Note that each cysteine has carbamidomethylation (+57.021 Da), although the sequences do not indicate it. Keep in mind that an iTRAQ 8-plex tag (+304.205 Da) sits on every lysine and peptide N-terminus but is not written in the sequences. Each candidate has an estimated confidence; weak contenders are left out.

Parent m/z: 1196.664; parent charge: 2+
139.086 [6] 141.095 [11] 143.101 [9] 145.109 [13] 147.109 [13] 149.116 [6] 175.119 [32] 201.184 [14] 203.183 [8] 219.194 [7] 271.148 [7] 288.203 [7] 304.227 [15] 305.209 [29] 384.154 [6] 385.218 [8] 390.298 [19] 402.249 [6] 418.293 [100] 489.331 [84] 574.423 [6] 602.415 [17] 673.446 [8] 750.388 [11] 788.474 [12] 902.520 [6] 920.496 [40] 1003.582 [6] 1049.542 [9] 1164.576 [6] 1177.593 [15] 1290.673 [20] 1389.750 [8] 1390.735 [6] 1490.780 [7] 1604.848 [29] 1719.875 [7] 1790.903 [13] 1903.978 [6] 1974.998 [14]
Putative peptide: IAIADNTVIQEGLGQYNIR
Reliability: 0.99
PTMs: only the fixed ones
Molecular formula: C98[13C]7H174N29[15N]O33
Calculated monoisotopic mass: 2391.3065 Da
Backbone bonds with an ion: 15 of 18
Protein: 60S ribosomal protein L7 (PTTT1_LOCUS23247, A0A8J9T5X0)
Protein's organism: Phaeodactylum tricornutum
Marked peaks:
y1 175.119
y2 288.203
y3-NH3 385.218
a1 390.298
y3 402.249
b1 418.293
b2 489.331
a3 574.423
b3 602.415
b4 673.446
y6 750.388
b5 788.474
b6 902.520
y8 920.496
b7 1003.582
y9 1049.542
y10 1177.593
y11 1290.673
y12 1389.750
y13 1490.780
y14 1604.848
y15 1719.875
y16 1790.903
y17 1903.978
y18 1974.998

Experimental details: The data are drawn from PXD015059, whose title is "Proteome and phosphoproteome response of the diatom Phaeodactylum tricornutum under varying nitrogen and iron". The origin of the sample is Phaeodactylum tricornutum. Recorded for this sample: material: cells. Enzyme used for proteolysis: trypsin. Acquisition instrument: LTQ Orbitrap Velos.